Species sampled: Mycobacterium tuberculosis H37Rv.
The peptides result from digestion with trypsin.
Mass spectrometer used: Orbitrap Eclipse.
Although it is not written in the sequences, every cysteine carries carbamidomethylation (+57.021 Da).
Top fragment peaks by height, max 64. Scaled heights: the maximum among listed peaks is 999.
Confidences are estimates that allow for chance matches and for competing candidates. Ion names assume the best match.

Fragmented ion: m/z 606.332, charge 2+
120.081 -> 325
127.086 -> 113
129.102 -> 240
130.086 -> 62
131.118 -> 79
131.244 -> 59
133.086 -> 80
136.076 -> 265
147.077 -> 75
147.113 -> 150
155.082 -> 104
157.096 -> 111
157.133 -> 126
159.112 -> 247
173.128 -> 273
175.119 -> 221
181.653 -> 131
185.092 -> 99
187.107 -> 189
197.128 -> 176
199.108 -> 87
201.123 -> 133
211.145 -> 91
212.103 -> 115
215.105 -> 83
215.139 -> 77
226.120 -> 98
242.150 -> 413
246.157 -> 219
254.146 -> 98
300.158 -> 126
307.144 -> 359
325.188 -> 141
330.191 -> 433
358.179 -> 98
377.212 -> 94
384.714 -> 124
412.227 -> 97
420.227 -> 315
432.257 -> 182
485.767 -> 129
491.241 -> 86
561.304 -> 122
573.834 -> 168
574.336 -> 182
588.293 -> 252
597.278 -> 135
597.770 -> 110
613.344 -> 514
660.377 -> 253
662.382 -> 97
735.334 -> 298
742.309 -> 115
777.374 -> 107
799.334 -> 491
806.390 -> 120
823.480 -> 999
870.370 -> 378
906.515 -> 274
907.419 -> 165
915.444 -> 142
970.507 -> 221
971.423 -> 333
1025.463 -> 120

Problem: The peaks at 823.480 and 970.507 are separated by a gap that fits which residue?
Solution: Observed difference: 147.027. Matching residue: methionine (M) with oxidation. Residue mass: 147.035.

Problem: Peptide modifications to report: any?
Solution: Yes, the peptide carries oxidation on M3.

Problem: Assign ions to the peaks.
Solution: y8 823.480, y6 613.344, b2 242.150, y9-CH4SO 906.515, y1 175.119, y9 970.507, y2 246.157, p-CH4SO++ 574.336, b3-CH4SO 325.188, y9++ 485.767, internal M(+15.99)PL 358.179

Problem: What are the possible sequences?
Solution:
1. IQM(+15.99)PLPAAQAR, 98%
Further peaks fit a co-eluting peptide: AGITAGM(+15.99)SMTEK/2 at m/z 606.78, with y1 147.113, y6 742.309, y7 799.334, y8 870.370, y9 971.423